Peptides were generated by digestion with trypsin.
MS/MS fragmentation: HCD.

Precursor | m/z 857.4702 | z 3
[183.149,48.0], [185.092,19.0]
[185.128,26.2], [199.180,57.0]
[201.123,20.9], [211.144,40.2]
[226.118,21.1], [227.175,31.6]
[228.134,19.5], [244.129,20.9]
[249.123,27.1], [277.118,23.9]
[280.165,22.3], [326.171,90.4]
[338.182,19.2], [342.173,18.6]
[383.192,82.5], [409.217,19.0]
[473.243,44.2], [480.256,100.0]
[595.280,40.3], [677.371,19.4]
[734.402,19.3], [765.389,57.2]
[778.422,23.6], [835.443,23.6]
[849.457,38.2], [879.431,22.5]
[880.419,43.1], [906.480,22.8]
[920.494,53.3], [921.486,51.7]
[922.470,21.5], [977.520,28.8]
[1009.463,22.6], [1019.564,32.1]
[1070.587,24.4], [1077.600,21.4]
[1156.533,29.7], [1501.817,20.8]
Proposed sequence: LAGTSSVINNLPLD[Carbamidomethyl]VVAATFNLQR (prob. 35%)
Neutral mass: 2569.389 Da
Matched peaks: 185.128 [b2+], 677.371 [y5+], 778.422 [y6+], 849.457 [y7+], 920.494 [y8+], 1019.564 [y9+], 1070.587 [b11+]